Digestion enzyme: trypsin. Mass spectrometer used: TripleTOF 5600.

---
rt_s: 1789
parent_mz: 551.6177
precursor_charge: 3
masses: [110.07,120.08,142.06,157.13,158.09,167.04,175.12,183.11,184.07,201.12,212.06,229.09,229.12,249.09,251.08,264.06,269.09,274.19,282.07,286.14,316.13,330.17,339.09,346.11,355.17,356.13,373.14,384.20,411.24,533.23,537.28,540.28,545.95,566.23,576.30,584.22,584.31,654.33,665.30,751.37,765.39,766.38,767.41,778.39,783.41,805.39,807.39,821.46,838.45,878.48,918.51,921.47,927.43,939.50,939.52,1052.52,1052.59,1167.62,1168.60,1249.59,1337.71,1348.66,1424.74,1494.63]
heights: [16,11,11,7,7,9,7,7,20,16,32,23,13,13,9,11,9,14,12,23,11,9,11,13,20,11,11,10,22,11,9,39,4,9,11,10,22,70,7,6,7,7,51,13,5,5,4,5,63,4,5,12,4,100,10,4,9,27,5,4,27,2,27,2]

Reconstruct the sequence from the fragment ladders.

The precursor has m/z 551.6177 and charge 3+, which gives a neutral mass of 1651.831 Da.

The y ladder begins at 19.018 (water plus a proton) and is read from the C-terminus:
y1 175.12: +156.10 = R
y2 274.19: +99.07 = V
y3 411.24: +137.05 = H
y4 540.28: +129.04 = E
y5 654.33: +114.05 = N
y6 767.41: +113.08 = L/I
y7 838.45: +71.04 = A
y8 939.50: +101.05 = T
y9 1052.59: +113.09 = L/I
y10 1167.62: +115.03 = D
y12 1337.71: +170.09 = perhaps A + V, or G + L/I (order unknown)
y13 1424.74: +87.03 = S
Last y -> MH+ (whole peptide): 228.10 = perhaps D + L/I, or E + V, or M + P, or N + N (order unknown)

b ladder, starting at 1.007 for a proton, read from the N-terminus:
b2 229.09: +228.08 = perhaps M + P, or N + N (order unknown)
b3 316.13: +87.04 = S
b4 373.14: +57.01 = G

Given the precursor mass, the b ion at 373.14 and the y ion at 1167.62 break bonds that are 113.09 apart: L/I

Reading, N- to C-terminus: <228.08>SGLDLTALNEHVR (unresolved stretches are given as masses). Read L as L or I.

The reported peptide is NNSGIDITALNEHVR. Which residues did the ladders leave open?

228.08 Da is NN, whose residues add up to 228.086.
Total: 1651.828 Da calculated, 1651.831 Da from the precursor.

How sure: 0.99
Peaks accounted for: imm. H 110.07, y1-NH3 158.09, y1 175.12, internal ID-CO 201.12, b2-NH3 212.06, b2 229.09, internal ID 229.12, y2 274.19, internal GID 286.14, b3 316.13, internal DIT 330.17, b4 373.14, y3 411.24, y4 540.28, b6-NH3 584.22, y10++ 584.31, y5 654.33, y6 767.41, y7 838.45, y8 939.50, y9 1052.59, y10 1167.62, y12 1337.71, y13 1424.74